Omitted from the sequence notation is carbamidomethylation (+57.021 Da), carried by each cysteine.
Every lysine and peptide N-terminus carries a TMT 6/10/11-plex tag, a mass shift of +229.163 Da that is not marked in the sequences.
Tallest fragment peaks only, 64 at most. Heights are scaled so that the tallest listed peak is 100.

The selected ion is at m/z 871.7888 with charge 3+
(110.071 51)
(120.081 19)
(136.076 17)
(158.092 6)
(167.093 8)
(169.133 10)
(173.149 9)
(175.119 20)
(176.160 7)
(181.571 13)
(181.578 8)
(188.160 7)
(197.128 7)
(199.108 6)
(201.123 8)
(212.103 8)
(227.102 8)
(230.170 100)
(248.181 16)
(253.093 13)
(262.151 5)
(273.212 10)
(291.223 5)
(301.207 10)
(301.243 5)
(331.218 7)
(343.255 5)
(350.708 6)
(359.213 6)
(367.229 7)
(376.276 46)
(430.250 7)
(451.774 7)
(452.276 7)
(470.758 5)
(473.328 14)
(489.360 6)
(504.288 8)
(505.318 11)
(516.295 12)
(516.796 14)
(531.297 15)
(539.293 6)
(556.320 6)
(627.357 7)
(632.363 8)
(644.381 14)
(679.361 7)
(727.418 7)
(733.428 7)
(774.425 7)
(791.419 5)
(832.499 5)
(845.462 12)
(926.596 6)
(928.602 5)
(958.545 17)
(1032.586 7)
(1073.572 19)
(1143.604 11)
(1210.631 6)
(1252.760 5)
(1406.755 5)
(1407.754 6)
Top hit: AETLM(+15.99)TVTDPVHDIAFAPNLGR
Estimated confidence: firm, 99%
Alternative assignments: -
Elemental formula: C112[13C]4H186N29[15N]O36S; Monoisotopic mass: 2612.3471 Da; Error: -1.0 ppm; Matched intensity: 50%; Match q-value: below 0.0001; Protein: Nucleoporin SEH1 (Seh1l, Q8R2U0); Taxon: Mus musculus; Precursor neutral mass: 2612.345 Da; Residues the ladder does not order: T6-D9, P10-V11, P18-G21
Labelled peaks:
m/z 110.071: Imm-H
m/z 120.081: Imm-F
m/z 158.092: y1-17
m/z 175.119: y1
m/z 230.170: cleaved tag
m/z 273.212: a1
m/z 301.207: b1
m/z 430.250: b2
m/z 531.297: b3
m/z 539.293: y5-17
m/z 556.320: y5
m/z 627.357: y6
m/z 644.381: b4
m/z 727.418: b5-64
m/z 774.425: y7
m/z 791.419: b5
m/z 845.462: y8
m/z 958.545: y9
m/z 1073.572: y10
m/z 1143.604: b9-64
m/z 1210.631: y11
m/z 1406.755: y13
m/z 1407.754: y13 isotope

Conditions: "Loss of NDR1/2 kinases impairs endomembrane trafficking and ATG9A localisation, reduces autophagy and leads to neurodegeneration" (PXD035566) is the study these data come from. In terms of species, the sample is from Mus musculus. Sample details: strain: C57BL/6J background; material: hippocampus; time: postnatal day 20; extract: total proteome (phospho-enrichment flow-through), high-pH reversed-phase fraction; tmt mix: 5 control and 5 Ndr1/2 double knockout hippocampi; fraction: high-pH fraction 4. The proteins were cleaved with trypsin. The fragmentation method was HCD, and the measurements were made on Orbitrap Eclipse.